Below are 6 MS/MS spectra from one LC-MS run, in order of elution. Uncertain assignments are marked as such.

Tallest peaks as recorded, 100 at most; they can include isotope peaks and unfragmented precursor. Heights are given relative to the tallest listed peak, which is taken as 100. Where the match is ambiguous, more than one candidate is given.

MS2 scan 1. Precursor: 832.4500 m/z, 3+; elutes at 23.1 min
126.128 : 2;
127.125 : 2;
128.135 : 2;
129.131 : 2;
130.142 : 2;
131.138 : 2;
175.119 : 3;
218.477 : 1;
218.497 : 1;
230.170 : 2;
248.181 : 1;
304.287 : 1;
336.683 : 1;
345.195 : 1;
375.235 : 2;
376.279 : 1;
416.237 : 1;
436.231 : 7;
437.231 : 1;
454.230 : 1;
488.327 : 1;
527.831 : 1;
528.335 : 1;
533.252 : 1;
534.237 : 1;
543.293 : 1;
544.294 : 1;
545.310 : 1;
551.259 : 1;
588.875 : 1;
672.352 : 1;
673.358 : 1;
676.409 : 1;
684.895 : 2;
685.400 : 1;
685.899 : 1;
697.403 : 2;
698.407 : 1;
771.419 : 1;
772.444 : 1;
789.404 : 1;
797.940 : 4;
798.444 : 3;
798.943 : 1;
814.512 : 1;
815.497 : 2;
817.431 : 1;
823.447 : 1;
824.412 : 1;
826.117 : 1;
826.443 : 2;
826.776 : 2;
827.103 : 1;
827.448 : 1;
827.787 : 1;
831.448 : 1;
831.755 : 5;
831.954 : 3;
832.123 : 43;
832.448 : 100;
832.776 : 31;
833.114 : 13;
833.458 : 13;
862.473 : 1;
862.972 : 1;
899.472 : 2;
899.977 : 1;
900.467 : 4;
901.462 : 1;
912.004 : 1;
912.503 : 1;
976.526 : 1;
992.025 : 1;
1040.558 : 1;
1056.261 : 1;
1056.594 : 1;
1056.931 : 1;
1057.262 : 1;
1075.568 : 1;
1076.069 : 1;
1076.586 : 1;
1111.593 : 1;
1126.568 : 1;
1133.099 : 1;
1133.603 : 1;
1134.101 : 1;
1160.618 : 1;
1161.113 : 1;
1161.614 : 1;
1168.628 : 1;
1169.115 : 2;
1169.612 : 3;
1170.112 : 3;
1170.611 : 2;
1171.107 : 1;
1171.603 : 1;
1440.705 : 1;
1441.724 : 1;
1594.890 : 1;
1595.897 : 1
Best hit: (+229.16)-DAQQVEPEGQEK(+229.16)PSPAAVR at M+1 (very high)
Mods: a TMT 6/10/11-plex tag on the N-terminus and a TMT 6/10/11-plex tag on K12
Elemental formula: C101[13C]8H178N28[15N]2O36
Explained intensity: 32%
Observed mass: 2494.328 Da (M+1 peak)
Residues whose order the peaks leave open: P7-E8, G9-E11, P13-A16, A17-V18
Peaks accounted for:
* 832.123 = precursor³⁺
* 900.467 = b6
* 797.940 = y13²⁺
* 175.119 = y1
* 798.444 = y13²⁺ 13C
* 126.128 = tag reporter
* 131.138 = tag reporter
* 684.895 = y11²⁺
* 826.443 = precursor-NH3³⁺
* 826.776 = precursor-NH3³⁺ 13C
* 129.131 = tag reporter
* 127.125 = tag reporter
* 130.142 = tag reporter
* 697.403 = y7
* 128.135 = tag reporter
* 230.170 = intact tag
* 899.472 = b12²⁺
* 672.352 = b4
* 899.977 = b12²⁺ 13C
* 771.419 = b5
* 345.195 = b1
* 544.294 = b3
* 826.117 = precursor-H2O³⁺
* 1161.113 = b18²⁺ 13C
* 1076.069 = b16²⁺ 13C
* 527.831 = y8²⁺
* 1075.568 = b16²⁺
* 798.943 = y13²⁺ 13C2
* 1160.618 = b18²⁺
* 528.335 = y8²⁺ 13C
* 1126.568 = b8
* 698.407 = y7 13C
* 416.237 = b2
* 1161.614 = b18²⁺ 13C2
* 685.400 = y11²⁺ 13C
* 862.972 = y14²⁺ 13C
* 862.473 = y14²⁺
* 673.358 = b4 13C
* 1594.890 = y13
* 1595.897 = y13 13C
* 1440.705 = b11
* 912.503 = y15²⁺ 13C
* 685.899 = y11²⁺ 13C2
* 912.004 = y15²⁺
* 454.230 = int(QVEP)

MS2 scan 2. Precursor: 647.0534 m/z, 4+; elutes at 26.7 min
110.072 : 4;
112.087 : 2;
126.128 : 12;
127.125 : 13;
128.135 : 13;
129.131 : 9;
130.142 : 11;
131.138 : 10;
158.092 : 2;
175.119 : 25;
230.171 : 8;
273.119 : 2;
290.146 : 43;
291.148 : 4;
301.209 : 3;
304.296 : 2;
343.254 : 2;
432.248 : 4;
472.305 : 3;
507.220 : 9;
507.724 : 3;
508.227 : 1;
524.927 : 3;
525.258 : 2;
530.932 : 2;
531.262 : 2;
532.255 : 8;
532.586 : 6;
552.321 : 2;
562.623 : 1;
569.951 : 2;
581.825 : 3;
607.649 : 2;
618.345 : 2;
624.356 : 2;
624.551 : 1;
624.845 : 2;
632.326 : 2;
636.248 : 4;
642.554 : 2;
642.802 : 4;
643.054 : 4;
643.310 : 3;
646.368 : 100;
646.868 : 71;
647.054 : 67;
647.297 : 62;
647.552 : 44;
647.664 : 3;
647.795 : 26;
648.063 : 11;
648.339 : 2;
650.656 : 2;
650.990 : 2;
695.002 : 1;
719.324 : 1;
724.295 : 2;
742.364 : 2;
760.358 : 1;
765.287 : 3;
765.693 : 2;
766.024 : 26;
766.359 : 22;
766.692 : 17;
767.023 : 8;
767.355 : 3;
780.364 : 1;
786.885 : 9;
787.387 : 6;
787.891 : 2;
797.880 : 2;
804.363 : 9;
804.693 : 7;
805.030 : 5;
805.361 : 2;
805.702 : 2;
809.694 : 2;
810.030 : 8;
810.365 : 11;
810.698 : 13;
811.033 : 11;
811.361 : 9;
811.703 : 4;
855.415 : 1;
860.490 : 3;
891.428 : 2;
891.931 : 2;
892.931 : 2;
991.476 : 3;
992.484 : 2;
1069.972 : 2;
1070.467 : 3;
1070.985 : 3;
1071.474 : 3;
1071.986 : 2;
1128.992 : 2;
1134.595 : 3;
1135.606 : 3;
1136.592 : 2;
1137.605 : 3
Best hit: (+229.16)-INK(+229.16)EC(+57.02)C(+57.02)HGDLLEC(+57.02)ADDR + a sodium ion in place of a proton (+21.982 Da) (site open) (high)
Observed mass: 2584.184 Da
Peaks accounted for:
* 647.054 = precursor⁴⁺
* 290.146 = y2
* 766.024 = b15³⁺
* 175.119 = y1
* 766.359 = b15³⁺ 13C
* 766.692 = b15³⁺ 13C2
* 128.135 = tag reporter
* 127.125 = tag reporter
* 126.128 = tag reporter
* 130.142 = tag reporter
* 131.138 = tag reporter
* 129.131 = tag reporter
* 804.363 = b16³⁺
* 230.171 = intact tag
* 532.255 = b9³⁺
* 767.023 = b15³⁺ 13C3
* 804.693 = b16³⁺ 13C
* 532.586 = b9³⁺ 13C
* 805.030 = b16³⁺ 13C2
* 291.148 = y2 13C
* 110.072 = H immonium
* 636.248 = y5
* 642.802 = precursor-NH3⁴⁺
* 643.054 = precursor-NH3⁴⁺ 13C
* 643.310 = precursor-NH3⁴⁺ 13C2
* 765.287 = y6
* 472.305 = b4²⁺
* 797.880 = b9²⁺
* 569.951 = b10³⁺
* 805.361 = b16³⁺ 13C3
* 112.087 = R-NH3 immonium
* 650.656 = b12³⁺
* 642.554 = precursor-H2O⁴⁺
* 273.119 = y2-NH3
* 607.649 = b11³⁺
* 632.326 = b6²⁺
* 343.254 = b1
* 650.990 = b12³⁺ 13C
* 552.321 = b5²⁺
* 158.092 = y1-NH3

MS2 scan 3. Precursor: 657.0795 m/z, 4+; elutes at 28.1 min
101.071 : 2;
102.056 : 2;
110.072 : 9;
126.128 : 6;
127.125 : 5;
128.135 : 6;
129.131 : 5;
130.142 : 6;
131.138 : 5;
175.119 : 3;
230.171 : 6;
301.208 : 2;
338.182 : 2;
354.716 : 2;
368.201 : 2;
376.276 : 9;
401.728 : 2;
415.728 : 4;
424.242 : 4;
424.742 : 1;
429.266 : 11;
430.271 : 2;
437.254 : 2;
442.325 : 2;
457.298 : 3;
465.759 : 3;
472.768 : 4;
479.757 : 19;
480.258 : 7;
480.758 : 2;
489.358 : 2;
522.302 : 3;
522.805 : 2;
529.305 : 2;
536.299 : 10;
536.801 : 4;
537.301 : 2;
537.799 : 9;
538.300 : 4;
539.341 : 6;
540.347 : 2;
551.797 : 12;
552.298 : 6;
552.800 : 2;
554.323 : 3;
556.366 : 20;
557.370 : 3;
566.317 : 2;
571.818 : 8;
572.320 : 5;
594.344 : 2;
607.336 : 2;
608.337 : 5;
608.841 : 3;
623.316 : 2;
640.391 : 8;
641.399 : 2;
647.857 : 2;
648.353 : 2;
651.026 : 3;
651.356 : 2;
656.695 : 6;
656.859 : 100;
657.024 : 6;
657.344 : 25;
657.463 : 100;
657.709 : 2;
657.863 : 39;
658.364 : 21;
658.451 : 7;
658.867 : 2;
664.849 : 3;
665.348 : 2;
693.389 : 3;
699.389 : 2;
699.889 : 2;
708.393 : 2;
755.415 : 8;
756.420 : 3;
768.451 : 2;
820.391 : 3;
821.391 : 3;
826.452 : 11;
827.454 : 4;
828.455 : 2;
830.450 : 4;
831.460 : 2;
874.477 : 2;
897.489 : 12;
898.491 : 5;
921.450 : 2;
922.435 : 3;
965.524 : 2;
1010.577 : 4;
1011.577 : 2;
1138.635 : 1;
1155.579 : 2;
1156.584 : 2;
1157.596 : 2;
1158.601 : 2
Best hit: (+229.16)-VLHEAEGHIVTC(+57.02)ETNT(-18.01)GEVYR (high)
Mods: a TMT 6/10/11-plex tag on the N-terminus, carbamidomethylation on C12 and dehydration on T16
Elemental formula: C110[13C]4H178N31[15N]O37S
Explained intensity: 16%
Observed mass: 2624.289 Da
Residues whose order the peaks leave open: V1-L2, H3-E4, A5-G7, V10-T11, C12-E13, N15-T16, G17-E18
Peaks accounted for:
* 551.797 = b8²⁺
* 110.072 = H immonium
* 552.298 = b8²⁺ 13C
* 126.128 = tag reporter
* 128.135 = tag reporter
* 230.171 = intact tag
* 130.142 = tag reporter
* 127.125 = tag reporter
* 608.337 = b9²⁺
* 129.131 = tag reporter
* 131.138 = tag reporter
* 820.391 = y7
* 821.391 = y7 13C
* 608.841 = b9²⁺ 13C
* 175.119 = y1
* 699.389 = b11-H2O²⁺
* 354.716 = b4²⁺
* 965.524 = b7
* 442.325 = b2
* 623.316 = y5
* 921.450 = y8
* 338.182 = y2
* 699.889 = b11-H2O²⁺ 13C
* 437.254 = y3
* 708.393 = b11²⁺
* 102.056 = E immonium
* 552.800 = b8²⁺ 13C2
* 368.201 = b8³⁺

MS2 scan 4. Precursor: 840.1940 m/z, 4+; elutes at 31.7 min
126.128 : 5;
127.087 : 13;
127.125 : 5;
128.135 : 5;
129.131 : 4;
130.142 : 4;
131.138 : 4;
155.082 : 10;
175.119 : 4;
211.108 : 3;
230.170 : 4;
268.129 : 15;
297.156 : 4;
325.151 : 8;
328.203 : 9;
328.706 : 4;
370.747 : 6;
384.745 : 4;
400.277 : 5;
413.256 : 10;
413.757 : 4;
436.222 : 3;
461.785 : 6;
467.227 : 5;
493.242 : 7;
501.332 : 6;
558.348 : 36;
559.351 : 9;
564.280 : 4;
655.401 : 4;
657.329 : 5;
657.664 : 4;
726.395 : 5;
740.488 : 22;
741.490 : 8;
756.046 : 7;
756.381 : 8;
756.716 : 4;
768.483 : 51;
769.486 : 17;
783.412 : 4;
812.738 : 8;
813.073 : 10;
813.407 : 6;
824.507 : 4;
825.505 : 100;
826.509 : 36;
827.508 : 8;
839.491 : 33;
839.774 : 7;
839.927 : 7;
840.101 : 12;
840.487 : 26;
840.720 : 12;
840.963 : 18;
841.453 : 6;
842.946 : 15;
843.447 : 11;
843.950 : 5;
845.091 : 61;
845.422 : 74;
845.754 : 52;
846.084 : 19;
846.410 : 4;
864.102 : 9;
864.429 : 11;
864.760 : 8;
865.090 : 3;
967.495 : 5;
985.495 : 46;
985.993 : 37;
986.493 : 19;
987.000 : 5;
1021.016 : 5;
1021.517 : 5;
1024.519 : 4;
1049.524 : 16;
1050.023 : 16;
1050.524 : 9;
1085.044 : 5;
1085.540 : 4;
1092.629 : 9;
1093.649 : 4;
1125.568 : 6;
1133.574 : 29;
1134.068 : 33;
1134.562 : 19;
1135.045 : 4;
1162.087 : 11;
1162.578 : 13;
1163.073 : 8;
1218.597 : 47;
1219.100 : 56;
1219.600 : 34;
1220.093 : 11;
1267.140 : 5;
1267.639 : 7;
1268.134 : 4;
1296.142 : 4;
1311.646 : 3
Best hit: not identified
Observed mass: 3356.747 Da

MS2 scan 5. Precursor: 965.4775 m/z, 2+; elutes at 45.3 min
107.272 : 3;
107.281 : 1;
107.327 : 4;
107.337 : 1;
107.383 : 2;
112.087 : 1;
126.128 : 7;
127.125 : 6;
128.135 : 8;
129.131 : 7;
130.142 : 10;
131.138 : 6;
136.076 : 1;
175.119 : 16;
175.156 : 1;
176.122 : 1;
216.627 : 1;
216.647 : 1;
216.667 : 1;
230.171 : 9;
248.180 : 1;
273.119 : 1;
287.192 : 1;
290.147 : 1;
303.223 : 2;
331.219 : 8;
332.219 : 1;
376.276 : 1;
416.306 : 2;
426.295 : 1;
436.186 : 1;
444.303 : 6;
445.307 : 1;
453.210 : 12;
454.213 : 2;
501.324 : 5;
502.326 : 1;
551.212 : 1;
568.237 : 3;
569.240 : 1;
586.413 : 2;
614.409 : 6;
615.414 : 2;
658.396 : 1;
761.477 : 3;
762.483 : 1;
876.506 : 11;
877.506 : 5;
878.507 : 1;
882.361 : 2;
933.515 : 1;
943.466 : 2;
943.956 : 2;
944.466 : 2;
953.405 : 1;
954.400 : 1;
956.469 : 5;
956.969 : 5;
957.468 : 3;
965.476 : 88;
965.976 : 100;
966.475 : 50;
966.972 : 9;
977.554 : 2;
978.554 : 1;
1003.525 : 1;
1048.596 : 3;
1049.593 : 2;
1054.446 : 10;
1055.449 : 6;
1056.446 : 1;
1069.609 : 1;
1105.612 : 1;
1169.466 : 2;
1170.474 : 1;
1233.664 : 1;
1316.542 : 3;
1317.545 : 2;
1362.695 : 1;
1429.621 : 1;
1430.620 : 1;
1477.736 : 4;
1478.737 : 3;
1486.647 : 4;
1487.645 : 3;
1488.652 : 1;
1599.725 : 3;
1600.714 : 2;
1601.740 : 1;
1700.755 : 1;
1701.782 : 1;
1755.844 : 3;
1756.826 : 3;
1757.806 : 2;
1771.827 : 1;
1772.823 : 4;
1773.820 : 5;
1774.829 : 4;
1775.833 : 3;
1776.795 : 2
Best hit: (+229.16)-TLGLFDTAGQEDYDR (very high)
Mods: a TMT 6/10/11-plex tag on the N-terminus
Elemental formula: C81[13C]4H129N20[15N]O30
Explained intensity: 89%
Observed mass: 1928.940 Da
Cleavage: one end was not made by the enzyme
Residues whose order the peaks leave open: none
Peaks accounted for:
* 965.976 = precursor²⁺ 13C
* 965.476 = precursor²⁺
* 966.475 = precursor²⁺ 13C2
* 175.119 = y1
* 453.210 = y3
* 876.506 = b6
* 1054.446 = y9
* 130.142 = tag reporter
* 966.972 = precursor²⁺ 13C3
* 230.171 = intact tag
* 331.219 = b1
* 128.135 = tag reporter
* 126.128 = tag reporter
* 129.131 = tag reporter
* 1055.449 = y9 13C
* 614.409 = b4
* 444.303 = b2
* 127.125 = tag reporter
* 131.138 = tag reporter
* 956.969 = precursor-H2O²⁺ 13C
* 501.324 = b3
* 877.506 = b6 13C
* 956.469 = precursor-H2O²⁺
* 1486.647 = y13
* 1477.736 = b12
* 1316.542 = y11
* 1487.645 = y13 13C
* 957.468 = precursor-H2O²⁺ 13C2
* 1755.844 = b14
* 568.237 = y4
* 761.477 = b5
* 1599.725 = y14
* 1478.737 = b12 13C
* 1048.596 = b8
* 454.213 = y3 13C
* 1169.466 = y10
* 1317.545 = y11 13C
* 977.554 = b7
* 303.223 = a1
* 586.413 = a4
* 882.361 = y7
* 615.414 = b4 13C
* 416.306 = a2
* 1049.593 = b8 13C
* 1056.446 = y9 13C2
* 953.405 = y8
* 332.219 = b1 13C
* 1488.652 = y13 13C2
* 136.076 = Y immonium
* 273.119 = y2-NH3
* 1105.612 = b9
* 445.307 = b2 13C
* 1233.664 = b10
* 1170.474 = y10 13C
* 762.483 = b5 13C
* 176.122 = y1 13C
* 502.326 = b3 13C
* 1429.621 = y12
* 112.087 = R-NH3 immonium
* 551.212 = y4-NH3
* 569.240 = y4 13C
* 978.554 = b7 13C
* 290.147 = y2
* 426.295 = b2-H2O
* 878.507 = b6 13C2
* 436.186 = y3-NH3
* 954.400 = y8 13C
* 1430.620 = y12 13C

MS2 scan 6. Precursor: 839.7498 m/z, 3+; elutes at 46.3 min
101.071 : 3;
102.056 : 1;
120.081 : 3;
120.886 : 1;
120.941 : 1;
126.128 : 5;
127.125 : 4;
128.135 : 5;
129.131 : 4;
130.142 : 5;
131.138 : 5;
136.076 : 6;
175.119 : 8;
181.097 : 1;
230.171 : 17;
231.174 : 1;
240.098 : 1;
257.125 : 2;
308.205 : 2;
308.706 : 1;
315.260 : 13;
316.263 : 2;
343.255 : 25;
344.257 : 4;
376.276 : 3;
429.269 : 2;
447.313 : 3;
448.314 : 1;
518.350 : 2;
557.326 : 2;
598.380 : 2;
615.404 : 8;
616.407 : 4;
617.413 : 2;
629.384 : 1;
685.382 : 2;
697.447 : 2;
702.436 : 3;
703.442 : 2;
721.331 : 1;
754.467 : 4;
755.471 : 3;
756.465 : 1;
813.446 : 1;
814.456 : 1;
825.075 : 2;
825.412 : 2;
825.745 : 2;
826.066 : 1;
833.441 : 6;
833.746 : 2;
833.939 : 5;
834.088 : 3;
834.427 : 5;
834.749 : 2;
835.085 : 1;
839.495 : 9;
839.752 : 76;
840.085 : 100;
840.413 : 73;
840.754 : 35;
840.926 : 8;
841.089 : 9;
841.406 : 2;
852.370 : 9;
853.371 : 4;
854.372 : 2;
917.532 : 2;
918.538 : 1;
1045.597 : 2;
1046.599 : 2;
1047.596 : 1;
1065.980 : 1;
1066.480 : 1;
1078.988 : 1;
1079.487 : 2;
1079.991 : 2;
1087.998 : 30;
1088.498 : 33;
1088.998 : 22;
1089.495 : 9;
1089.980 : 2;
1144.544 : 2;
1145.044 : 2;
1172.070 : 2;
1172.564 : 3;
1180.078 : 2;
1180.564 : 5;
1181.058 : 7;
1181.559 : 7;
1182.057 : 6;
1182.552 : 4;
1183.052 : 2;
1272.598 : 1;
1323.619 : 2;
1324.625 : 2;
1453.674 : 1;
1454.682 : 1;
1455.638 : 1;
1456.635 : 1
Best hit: none found
Observed mass: 2516.228 Da

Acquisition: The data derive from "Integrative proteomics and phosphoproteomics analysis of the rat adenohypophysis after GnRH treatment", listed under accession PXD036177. Source organism: Rattus norvegicus. Peptides were produced with trypsin as the protease. Instrument used: Q Exactive HF. Fragmentation used: HCD.